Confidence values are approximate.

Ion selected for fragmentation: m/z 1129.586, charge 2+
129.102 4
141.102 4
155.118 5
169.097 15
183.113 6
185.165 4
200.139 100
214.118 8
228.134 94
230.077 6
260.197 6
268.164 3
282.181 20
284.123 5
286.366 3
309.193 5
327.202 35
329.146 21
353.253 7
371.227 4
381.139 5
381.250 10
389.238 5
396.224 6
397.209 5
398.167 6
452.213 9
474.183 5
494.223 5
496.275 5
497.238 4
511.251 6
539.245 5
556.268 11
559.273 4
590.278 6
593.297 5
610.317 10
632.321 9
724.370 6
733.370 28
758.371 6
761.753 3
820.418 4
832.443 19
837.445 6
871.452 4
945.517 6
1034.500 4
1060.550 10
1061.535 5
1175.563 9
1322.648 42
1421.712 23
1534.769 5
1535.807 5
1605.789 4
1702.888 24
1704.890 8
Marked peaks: a2 200.139, b2 228.134, y11 1322.648, b3 327.202, y6 733.370, y15 1702.888, y12 1421.712, int(VND) 329.146, int(PAL) 282.181, y7 832.443, int(PA) 169.097, b5 556.268, int(PALV) 381.250, y9 1060.550, y5 632.321, y10 1175.563, int(VN) 214.118, int(NDPA) 398.167, y8 945.517, int(ND) 230.077, b7 724.370, b8 837.445, y2 260.197, b3-H2O 309.193, int(DPAL) 397.209, int(DPA) 284.123, int(TNEE) 474.183, b5-NH3 539.245, y3 389.238, y1-H2O 129.102, b8-NH3 820.418, y3-H2O 371.227, int(PA-CO) 141.102
Proposed peptides:
- NIVNDPALVFDDIVTNEEIK (almost certain, 99%)
Mods: none | Calculated monoisotopic mass: 2257.1478 Da | Matched intensity: 80% | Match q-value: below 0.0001 | Observed mass: 2257.157 Da | Stretches of unproven order: N1-I2, N4-D5, P6-A7, N16-E17, I19-K20

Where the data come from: Proteolytic enzyme: trypsin. Instrument: Q Exactive (fragmentation by HCD).